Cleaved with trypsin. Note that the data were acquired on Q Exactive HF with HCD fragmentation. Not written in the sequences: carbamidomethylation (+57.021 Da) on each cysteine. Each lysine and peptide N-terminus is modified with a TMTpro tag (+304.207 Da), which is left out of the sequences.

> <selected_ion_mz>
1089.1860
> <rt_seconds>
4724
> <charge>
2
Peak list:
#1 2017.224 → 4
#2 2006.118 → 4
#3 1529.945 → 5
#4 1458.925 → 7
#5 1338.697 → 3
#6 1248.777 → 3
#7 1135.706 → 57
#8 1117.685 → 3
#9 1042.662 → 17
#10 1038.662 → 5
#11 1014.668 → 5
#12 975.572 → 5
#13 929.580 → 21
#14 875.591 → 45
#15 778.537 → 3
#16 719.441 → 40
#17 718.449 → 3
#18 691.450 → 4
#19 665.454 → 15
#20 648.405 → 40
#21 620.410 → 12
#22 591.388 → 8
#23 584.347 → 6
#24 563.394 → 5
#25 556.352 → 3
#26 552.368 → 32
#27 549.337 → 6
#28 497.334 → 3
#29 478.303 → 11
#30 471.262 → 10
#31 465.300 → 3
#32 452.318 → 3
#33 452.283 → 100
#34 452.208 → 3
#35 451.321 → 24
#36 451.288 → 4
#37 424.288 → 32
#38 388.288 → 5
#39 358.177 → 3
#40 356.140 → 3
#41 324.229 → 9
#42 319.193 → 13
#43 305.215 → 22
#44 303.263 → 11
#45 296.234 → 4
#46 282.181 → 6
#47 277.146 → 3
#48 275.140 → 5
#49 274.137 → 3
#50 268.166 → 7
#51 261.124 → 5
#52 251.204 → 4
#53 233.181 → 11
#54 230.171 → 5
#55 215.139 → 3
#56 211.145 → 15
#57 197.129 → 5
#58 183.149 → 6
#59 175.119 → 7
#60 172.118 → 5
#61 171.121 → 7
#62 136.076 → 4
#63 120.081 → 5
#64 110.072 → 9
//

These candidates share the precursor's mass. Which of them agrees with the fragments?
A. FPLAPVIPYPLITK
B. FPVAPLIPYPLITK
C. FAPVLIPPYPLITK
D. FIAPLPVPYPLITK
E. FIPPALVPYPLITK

FPVAPLIPYPLITK, choice B.

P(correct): 99%
Fragment ions: 451.321 y1; 552.368 y2; 665.454 y3; 778.537 y4; 875.591 y5; 1038.662 y6; 1135.706 y7; 1458.925 y10; 452.283 b1; 549.337 b2; 648.405 b3; 719.441 b4; 929.580 b6; 1042.662 b7; 424.288 a1; 620.410 a3; 691.450 a4; 1014.668 a7; 183.149 internal PL-CO; 197.129 internal PV; 211.145 internal PL; 215.139 internal IT; 261.124 internal PY; 268.166 internal PVA; 282.181 internal APL; 324.229 internal PLI; 358.177 internal PYP; 471.262 internal IPYP; 478.303 internal PVAPL; 584.347 internal PLIPY; 591.388 internal PVAPLI; 120.081 Imm-F; 136.076 Imm-Y; 305.215 tag ion